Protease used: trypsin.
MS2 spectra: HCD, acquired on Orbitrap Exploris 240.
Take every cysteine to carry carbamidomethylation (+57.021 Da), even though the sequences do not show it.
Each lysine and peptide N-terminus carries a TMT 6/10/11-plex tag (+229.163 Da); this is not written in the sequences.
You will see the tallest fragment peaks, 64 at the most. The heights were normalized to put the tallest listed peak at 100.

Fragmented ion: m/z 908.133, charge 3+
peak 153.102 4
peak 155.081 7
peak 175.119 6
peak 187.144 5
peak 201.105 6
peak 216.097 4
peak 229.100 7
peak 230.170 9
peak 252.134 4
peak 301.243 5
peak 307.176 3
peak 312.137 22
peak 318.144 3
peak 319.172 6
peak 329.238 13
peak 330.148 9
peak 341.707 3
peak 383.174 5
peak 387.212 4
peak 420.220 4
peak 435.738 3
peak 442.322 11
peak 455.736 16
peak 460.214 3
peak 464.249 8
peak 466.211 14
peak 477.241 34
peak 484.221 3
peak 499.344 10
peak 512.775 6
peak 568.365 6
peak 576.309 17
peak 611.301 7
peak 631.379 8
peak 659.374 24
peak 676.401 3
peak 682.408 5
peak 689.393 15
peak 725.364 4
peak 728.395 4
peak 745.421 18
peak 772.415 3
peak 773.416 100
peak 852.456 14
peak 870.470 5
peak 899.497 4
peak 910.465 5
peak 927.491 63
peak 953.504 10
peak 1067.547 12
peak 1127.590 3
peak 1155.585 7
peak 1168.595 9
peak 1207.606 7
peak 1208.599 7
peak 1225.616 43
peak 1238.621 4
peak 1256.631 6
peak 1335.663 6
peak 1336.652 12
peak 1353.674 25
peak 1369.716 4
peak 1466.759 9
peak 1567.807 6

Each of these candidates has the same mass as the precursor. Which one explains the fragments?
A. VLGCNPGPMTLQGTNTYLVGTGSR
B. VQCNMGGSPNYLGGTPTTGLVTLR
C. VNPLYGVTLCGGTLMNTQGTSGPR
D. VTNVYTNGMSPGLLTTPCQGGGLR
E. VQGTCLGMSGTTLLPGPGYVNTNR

Option: A; peptide: VLGCNPGPMTLQGTNTYLVGTGSR.

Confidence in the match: 99%
Identified fragments: PG internal = 155.081; y1 = 175.119; PM-CO internal = 201.105; TN internal = 216.097; PM internal = 229.100; whole tag = 230.170; PGP internal = 252.134; a1 = 301.243; PMT-H2O internal = 312.137; y3 = 319.172; b1 = 329.238; PMT internal = 330.148; PGPM internal = 383.174; y4 = 420.220; b2 = 442.322; y5-NH3 = 460.214; y5 = 477.241; PGPMT internal = 484.221; b3 = 499.344; y6 = 576.309; a4 = 631.379; b4 = 659.374; y7 = 689.393; y14-NH3²⁺ = 725.364; a5 = 745.421; b5 = 773.416; y8 = 852.456; b6 = 870.470; a7 = 899.497; b7-NH3 = 910.465; b7 = 927.491; y9 = 953.504; y10 = 1067.547; a9 = 1127.590; b9 = 1155.585; y11 = 1168.595; y12-H2O = 1207.606; y12-NH3 = 1208.599; y12 = 1225.616; b10-H2O = 1238.621; b10 = 1256.631; y13-H2O = 1335.663; y13-NH3 = 1336.652; y13 = 1353.674; b11 = 1369.716; y14 = 1466.759; y15 = 1567.807